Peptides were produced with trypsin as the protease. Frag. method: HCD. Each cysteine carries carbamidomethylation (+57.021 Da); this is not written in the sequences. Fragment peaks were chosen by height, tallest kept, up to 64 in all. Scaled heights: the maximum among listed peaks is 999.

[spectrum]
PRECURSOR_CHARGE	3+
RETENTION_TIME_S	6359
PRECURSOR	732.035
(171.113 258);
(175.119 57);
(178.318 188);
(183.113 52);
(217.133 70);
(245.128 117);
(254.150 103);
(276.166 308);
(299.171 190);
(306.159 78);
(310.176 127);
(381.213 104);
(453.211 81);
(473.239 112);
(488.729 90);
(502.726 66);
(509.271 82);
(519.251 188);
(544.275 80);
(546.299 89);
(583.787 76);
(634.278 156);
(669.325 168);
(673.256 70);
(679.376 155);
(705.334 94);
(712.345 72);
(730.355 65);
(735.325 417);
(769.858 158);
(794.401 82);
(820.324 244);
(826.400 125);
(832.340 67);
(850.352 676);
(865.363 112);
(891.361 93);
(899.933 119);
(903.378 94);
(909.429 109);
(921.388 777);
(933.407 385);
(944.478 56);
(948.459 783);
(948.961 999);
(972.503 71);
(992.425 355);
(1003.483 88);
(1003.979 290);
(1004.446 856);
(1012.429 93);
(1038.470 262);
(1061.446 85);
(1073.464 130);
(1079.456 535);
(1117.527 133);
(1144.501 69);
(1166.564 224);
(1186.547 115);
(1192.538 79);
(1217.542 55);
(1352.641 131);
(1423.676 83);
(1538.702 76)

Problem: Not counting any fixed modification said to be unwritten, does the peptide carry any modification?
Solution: The answer is no.

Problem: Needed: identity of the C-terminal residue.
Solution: K (lysine).

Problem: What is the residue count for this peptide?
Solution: 19 residues long.

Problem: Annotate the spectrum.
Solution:
- 310.176: y2 +YK
- 381.213: y3 +A
- 509.271: y4 +Q
- 679.376: y6 +GI
- 794.401: y7 +D
- 909.429: y8 +D
- 1038.470: y9 +E
- 1166.564: y10 +K
- 583.787: y10 2+
- 1352.641: y11 +W
- 1423.676: y12 +A
- 712.345: y12 2+
- 1538.702: y13 +D
- 769.858: y13 2+
- 826.400: y14 2+ +L
- 899.933: y15 2+ +F
- 948.459: y16 2+ +P
- 171.113: b2 +AV
- 299.171: b3 +Q
- 1003.483: y17-H2O 2+
- 1003.979: y17-NH3 2+
- 473.239: int PFLD
- 544.275: int PFLDA
- 730.355: int PFLDAW
- 948.961: y16 2+ isotope

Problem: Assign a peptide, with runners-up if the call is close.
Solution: AVQPFLDAWKEDDGIQAYK
How sure: 0.99
Likely co-fragmented peptide: GDTHFDFLALSAADTDQDTR (3+), giving y1 175.119, y2 276.166, y4 519.251, y5 634.278, b6 673.256, y6 735.325, b7 820.324, y7 850.352, y8 921.388, b8 933.407, y9 992.425, b9 1004.446, y10 1079.456, b10 1117.527, y11 1192.538